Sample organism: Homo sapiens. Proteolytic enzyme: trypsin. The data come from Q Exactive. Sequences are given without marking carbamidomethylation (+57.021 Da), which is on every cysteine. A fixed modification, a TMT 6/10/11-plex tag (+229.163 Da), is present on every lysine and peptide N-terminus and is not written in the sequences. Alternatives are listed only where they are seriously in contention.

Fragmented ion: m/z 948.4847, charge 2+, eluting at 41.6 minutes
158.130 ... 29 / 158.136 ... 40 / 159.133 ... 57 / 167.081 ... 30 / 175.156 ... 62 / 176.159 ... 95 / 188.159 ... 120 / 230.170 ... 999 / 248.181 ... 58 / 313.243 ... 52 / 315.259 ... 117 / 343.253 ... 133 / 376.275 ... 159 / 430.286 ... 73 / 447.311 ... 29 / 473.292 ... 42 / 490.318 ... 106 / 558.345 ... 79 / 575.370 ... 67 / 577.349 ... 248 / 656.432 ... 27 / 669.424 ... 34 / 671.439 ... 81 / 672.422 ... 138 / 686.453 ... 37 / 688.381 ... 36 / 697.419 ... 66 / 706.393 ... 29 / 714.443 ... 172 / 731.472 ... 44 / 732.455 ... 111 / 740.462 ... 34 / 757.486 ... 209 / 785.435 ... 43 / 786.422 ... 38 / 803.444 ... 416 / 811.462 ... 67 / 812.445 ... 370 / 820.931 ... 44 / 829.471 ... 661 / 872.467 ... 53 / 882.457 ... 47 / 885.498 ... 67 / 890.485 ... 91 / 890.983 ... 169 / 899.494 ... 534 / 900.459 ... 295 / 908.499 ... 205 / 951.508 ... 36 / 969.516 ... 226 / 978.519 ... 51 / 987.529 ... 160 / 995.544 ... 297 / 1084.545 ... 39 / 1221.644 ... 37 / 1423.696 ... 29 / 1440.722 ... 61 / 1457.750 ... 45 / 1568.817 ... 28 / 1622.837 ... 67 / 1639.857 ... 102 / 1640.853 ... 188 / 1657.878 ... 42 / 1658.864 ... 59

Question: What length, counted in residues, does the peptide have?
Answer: Length: 12 residues.

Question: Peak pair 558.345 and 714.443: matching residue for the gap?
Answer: Measured gap 156.098 versus residue mass 156.101: a match to arginine (R).

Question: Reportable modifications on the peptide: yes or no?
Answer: Yes. Present: phosphorylation on S7.

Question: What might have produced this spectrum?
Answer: ISQRDPS[+79.9663]PESNK (prob. 99%)

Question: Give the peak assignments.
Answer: 230.170 -> cleaved tag; 315.259 -> a1; 343.253 -> b1; 376.275 -> y1; 430.286 -> b2; 473.292 -> y2-NH3; 490.318 -> y2; 558.345 -> b3; 577.349 -> y3; 686.453 -> a4; 688.381 -> y4-H2O; 697.419 -> b4-NH3; 706.393 -> y4; 714.443 -> b4; 785.435 -> y5-H2O; 786.422 -> y5-NH3; 803.444 -> y5; 811.462 -> b5-H2O; 812.445 -> b5-NH3; 829.471 -> b5; 872.467 -> y6-H3PO4; 899.494 -> parent-H3PO4^2; 969.516 -> y7-H3PO4; 995.544 -> b7-H3PO4; 1084.545 -> y8-H3PO4; 1221.644 -> b9-H3PO4

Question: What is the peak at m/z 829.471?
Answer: You are looking at b5 at m/z 829.471, which corresponds to the first 5 residues (ISQRD), charge 1+.

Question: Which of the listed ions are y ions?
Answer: y1, y2, y3, y4 and y5.

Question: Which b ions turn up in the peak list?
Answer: b1, b2, b3, b4 and b5.

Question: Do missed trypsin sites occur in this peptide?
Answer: Missed sites: 1, after R4.